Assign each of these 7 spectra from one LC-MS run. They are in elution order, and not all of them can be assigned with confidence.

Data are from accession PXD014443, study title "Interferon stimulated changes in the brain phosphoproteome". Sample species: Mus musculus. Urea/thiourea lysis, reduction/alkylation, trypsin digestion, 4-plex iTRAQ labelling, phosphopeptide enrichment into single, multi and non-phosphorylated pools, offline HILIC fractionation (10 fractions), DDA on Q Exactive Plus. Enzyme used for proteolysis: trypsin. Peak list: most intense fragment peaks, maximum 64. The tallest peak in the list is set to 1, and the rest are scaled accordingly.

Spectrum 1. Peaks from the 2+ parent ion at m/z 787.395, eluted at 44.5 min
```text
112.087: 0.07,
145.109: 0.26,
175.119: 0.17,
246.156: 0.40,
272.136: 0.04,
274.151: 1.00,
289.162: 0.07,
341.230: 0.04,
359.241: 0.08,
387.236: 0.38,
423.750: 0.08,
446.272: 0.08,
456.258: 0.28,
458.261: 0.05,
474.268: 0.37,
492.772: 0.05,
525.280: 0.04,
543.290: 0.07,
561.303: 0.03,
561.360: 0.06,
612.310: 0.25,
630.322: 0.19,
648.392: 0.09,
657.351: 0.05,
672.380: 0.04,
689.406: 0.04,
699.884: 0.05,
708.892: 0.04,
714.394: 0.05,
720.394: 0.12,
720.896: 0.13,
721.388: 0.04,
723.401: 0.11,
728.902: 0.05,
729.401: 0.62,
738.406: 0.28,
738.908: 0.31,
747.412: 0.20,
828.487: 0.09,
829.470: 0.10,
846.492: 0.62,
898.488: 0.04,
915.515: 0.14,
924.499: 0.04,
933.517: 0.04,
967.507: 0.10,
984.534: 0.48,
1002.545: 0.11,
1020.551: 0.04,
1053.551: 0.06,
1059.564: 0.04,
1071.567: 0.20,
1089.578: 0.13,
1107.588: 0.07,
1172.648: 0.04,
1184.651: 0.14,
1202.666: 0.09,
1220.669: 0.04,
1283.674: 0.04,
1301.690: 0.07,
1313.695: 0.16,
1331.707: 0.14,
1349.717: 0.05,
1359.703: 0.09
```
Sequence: (+144.10)-EISSS(+79.97)PTSK(+144.10)NR [very high, 99%]
Marked peaks:
  112.09 immonium R-NH3
  145.11 whole tag
  175.12 y1
  246.16 a1
  272.14 y2-NH3
  274.15 b1
  289.16 y2
  359.24 a2
  387.24 b2
  423.75 y6++
  446.27 a3
  456.26 b3-H2O
  458.26 y7-H3PO4++
  474.27 b3
  543.29 b4-H2O
  561.30 b4
  561.36 y3
  630.32 b5-H3PO4
  648.39 y4
  672.38 int. PTSK(+144.10)N
  738.41 parent-H3PO4++
  738.91 parent-H3PO4++ isotope
  828.49 y6-H2O
  829.47 y6-NH3
  846.49 y6
  915.52 y7-H3PO4
  1002.55 y8-H3PO4
  1089.58 y9-H3PO4
  1202.67 y10-H3PO4
  1301.69 b10-H3PO4

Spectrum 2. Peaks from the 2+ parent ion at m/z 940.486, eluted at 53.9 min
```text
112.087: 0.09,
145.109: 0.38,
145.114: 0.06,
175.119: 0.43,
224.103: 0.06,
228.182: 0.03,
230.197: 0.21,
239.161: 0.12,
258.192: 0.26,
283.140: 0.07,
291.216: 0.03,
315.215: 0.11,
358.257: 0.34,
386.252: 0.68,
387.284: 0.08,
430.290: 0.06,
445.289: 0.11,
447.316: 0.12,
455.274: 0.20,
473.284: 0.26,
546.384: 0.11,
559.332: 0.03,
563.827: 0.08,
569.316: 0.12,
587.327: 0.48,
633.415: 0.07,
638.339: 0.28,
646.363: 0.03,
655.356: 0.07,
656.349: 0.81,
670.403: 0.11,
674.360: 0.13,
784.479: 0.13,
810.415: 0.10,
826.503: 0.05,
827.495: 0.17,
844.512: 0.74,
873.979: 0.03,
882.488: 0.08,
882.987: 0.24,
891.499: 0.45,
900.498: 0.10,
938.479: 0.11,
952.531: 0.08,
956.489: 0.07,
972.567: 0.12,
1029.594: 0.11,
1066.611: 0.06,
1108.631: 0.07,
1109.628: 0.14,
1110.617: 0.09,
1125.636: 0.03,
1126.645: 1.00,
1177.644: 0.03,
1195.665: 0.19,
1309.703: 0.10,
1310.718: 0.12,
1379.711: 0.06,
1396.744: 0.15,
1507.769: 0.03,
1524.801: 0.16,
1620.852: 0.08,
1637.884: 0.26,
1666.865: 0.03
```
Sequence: (+144.10)-LGASNS(+79.97)PGQPNSVK(+144.10)R [very high, 99%]
Marked peaks:
  112.09 immonium R-NH3
  145.11 whole tag
  175.12 y1
  230.20 a1
  258.19 b1
  283.14 int. PGQ
  315.22 b2
  358.26 a3
  386.25 b3
  430.29 y2-NH3
  445.29 a4
  447.32 y2
  455.27 b4-H2O
  473.28 b4
  546.38 y3
  559.33 a5
  563.83 y9++
  569.32 b5-H2O
  587.33 b5
  633.42 y4
  655.36 y11-H3PO4++
  656.35 b6-H3PO4
  670.40 int. PNSVK(+144.10)
  810.42 b8-H3PO4
  826.50 y6-H2O
  844.51 y6
  891.50 parent-H3PO4++
  938.48 b9-H3PO4
  972.57 y7
  1029.59 y8
  1108.63 y9-H2O
  1109.63 y9-NH3
  1126.65 y9
  1195.67 y10-H3PO4
  1309.70 y11-H3PO4
  1396.74 y12-H3PO4
  1524.80 y14-H3PO4

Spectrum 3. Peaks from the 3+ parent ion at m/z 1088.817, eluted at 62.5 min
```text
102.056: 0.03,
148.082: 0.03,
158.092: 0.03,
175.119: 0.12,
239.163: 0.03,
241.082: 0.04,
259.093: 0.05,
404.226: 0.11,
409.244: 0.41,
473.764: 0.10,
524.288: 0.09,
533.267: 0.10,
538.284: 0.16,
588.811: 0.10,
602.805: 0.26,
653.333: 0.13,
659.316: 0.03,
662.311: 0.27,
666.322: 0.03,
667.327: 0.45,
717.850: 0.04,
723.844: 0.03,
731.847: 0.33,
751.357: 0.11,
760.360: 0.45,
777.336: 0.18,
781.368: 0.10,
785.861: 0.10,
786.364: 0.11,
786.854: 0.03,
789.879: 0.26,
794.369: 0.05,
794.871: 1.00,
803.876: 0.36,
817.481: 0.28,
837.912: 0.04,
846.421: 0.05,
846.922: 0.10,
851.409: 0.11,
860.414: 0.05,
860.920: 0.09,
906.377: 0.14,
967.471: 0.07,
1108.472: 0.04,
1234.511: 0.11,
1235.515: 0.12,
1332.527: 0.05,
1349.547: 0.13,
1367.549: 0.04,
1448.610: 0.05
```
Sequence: (+144.10)-K(+144.10)REDEEEEEGS(+79.97)IVNGSTTEDEEQTR [low, 45%] / (+144.10)-K(+144.10)REDEEEEEGSIVNGS(+79.97)TTEDEEQTR [low, 45%]
The site of the modification is ambiguous.
Marked peaks (first sequence):
  102.06 immonium E
  158.09 y1-NH3
  175.12 y1
  241.08 int. EE-H2O
  259.09 int. EE
  404.23 y3
  409.24 b4++
  473.76 b5++
  533.27 y4
  538.28 b6++
  602.81 b7++
  662.31 y5
  667.33 b8++
  731.85 b9++
  751.36 b10-H2O++
  760.36 b10++
  777.34 y6
  794.87 b11-H3PO4++
  817.48 b4
  851.41 b12-H3PO4++
  906.38 y7
  1108.47 y9
  1234.51 y11-H2O
  1235.52 y11-H2O isotope
  1349.55 y12-NH3
  1448.61 y13-NH3

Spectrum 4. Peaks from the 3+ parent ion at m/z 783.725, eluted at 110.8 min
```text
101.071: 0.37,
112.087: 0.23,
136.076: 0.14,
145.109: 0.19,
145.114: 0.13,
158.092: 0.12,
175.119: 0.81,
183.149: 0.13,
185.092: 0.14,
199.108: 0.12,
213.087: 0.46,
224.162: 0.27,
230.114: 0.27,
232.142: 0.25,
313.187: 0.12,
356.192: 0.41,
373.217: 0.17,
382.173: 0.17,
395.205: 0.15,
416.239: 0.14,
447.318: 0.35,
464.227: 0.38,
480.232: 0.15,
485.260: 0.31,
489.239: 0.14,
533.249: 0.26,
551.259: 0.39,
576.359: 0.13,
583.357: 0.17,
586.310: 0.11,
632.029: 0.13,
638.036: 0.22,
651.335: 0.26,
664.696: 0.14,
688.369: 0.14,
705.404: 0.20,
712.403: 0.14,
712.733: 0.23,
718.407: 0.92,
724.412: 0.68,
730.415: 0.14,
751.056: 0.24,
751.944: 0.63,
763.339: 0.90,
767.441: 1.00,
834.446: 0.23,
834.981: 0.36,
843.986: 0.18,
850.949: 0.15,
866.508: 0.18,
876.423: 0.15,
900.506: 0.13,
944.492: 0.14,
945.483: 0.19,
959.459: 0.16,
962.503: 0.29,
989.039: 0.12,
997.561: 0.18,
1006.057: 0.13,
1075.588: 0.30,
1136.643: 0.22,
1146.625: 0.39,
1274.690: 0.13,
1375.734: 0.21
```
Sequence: (+144.10)-DRS(+79.97)PS(+79.97)PLRGNVVPSPLPTR [very high, 99%]
Marked peaks:
  112.09 immonium R-NH3
  145.11 whole tag
  158.09 y1-NH3
  175.12 y1
  232.14 a1
  313.19 int. NVV
  356.19 y3-NH3
  373.22 y3
  416.24 b2
  480.23 b7-H3PO4++
  485.26 b3-H3PO4
  583.36 y5
  751.94 y14++
  767.44 y7
  834.98 y16-H3PO4++
  866.51 y8
  1136.64 y11

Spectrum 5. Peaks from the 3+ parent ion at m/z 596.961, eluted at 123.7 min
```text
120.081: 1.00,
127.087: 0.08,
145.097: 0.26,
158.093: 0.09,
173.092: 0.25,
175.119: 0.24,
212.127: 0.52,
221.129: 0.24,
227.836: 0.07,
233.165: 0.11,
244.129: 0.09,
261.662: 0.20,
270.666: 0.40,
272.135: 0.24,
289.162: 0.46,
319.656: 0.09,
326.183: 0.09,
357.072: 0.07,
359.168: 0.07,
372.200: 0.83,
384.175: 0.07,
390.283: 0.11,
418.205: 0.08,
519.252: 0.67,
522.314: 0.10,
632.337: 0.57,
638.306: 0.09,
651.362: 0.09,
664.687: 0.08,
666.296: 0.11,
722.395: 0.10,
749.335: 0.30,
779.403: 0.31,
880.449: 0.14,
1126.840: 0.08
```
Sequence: (+144.10)-ASS(+79.97)PVTAATFITENR [moderate, 80%] / (+144.10)-AS(+79.97)SPVTAATFITENR [very low, 20%]
The site of the modification is ambiguous.
Marked peaks (first sequence):
  120.08 immonium F
  145.10 int. TA-CO
  158.09 y1-NH3
  173.09 int. TA
  175.12 y1
  244.13 int. TAA
  272.14 y2-NH3
  289.16 y2
  372.20 b3-H3PO4
  418.21 y3
  519.25 y4
  632.34 y5
  638.31 a5
  666.30 b5
  749.34 b6-H2O
  779.40 y6
  880.45 y7

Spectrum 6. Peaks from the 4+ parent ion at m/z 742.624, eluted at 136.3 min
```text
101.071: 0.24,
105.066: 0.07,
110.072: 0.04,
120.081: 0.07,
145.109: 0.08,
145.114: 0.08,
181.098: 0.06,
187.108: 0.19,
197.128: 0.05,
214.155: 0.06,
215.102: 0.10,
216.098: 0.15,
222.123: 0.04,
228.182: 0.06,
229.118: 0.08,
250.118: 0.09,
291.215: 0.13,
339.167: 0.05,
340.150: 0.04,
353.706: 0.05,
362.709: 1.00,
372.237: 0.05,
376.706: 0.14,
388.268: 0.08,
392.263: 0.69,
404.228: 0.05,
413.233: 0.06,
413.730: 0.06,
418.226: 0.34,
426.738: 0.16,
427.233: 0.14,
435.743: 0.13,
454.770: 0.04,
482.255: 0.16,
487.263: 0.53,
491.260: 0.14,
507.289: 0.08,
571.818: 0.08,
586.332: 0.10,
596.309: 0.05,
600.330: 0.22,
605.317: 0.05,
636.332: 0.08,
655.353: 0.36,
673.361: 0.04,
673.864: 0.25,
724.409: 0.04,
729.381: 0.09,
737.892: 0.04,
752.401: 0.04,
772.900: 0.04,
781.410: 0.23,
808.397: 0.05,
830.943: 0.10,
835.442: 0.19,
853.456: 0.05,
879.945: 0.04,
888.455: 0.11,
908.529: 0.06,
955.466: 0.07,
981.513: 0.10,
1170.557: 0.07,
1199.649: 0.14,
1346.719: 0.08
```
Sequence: (+144.10)-LGGDVS(+79.97)PTQIDVSQFGSFK(+144.10)EDTK(+144.10) [high, 85%] / (+144.10)-LGGDVSPT(+79.97)QIDVSQFGSFK(+144.10)EDTK(+144.10) [very low, 15%]
The site of the modification is ambiguous.
Marked peaks (first sequence):
  101.07 immonium Q
  120.08 immonium F
  145.11 whole tag
  187.11 int. VS
  215.10 int. DV
  216.10 int. SQ
  229.12 int. ID
  291.22 y1
  372.24 b3
  392.26 y2
  454.77 y5++
  487.26 b4
  507.29 y3
  571.82 y7++
  586.33 b5
  600.33 y8++
  636.33 y4
  655.35 b6-H3PO4
  673.86 y9++
  729.38 y10-NH3++
  737.89 y10++
  752.40 b7-H3PO4
  772.90 y11-NH3++
  781.41 y11++
  830.94 y12++
  853.46 b8-H3PO4
  879.95 y13-NH3++
  888.46 y13++
  908.53 y5
  981.51 b9-H3PO4
  1199.65 y8
  1346.72 y9

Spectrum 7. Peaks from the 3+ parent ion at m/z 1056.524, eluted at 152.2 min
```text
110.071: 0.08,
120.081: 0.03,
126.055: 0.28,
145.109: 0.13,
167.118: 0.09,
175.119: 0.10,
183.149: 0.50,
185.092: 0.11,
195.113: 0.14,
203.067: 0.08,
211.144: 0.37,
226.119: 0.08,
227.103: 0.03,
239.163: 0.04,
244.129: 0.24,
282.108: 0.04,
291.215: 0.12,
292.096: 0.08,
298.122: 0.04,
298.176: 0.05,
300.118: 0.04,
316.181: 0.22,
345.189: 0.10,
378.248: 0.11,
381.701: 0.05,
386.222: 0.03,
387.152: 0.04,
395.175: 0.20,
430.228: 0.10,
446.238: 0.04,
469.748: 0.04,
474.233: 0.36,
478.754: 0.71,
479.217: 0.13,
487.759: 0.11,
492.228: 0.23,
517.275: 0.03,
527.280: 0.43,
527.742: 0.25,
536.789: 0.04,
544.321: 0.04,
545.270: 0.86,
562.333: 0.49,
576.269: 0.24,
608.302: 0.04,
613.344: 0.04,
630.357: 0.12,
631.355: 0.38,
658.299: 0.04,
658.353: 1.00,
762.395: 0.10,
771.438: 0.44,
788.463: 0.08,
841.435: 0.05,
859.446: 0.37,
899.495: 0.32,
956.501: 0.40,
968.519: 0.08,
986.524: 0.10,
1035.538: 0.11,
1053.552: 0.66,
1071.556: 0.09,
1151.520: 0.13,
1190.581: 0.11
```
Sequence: (+144.10)-EAEALLQSM(+15.99)GLTTDSPIVPPPMS(+79.97)PSSK(+144.10) [very high, 99%]
Marked peaks:
  145.11 whole tag
  167.12 int. PP-CO
  183.15 int. PI-CO
  185.09 int. SP
  195.11 int. PP
  203.07 int. DS
  211.14 int. PI
  282.11 int. DSP-H2O
  291.22 y1
  292.10 int. SM(+15.99)G
  298.18 int. SPI
  300.12 int. DSP
  316.18 y5-H3PO4++
  345.19 b2
  378.25 y2
  381.70 y6-H3PO4++
  430.23 y7-H3PO4++
  446.24 a3
  474.23 b3
  478.75 y8-H3PO4++
  479.22 y7++
  517.28 a4
  527.28 y9-H3PO4++
  527.74 y8++
  544.32 y4-H2O
  545.27 b4
  562.33 y4
  576.27 y9++
  630.36 a5
  631.36 y5-H3PO4
  658.35 b5
  762.40 y6-H3PO4
  771.44 b6
  859.45 y7-H3PO4
  899.50 b7
  956.50 y8-H3PO4
  968.52 b8-H2O
  986.52 b8
  1053.55 y9-H3PO4
  1151.52 y9
  1190.58 b10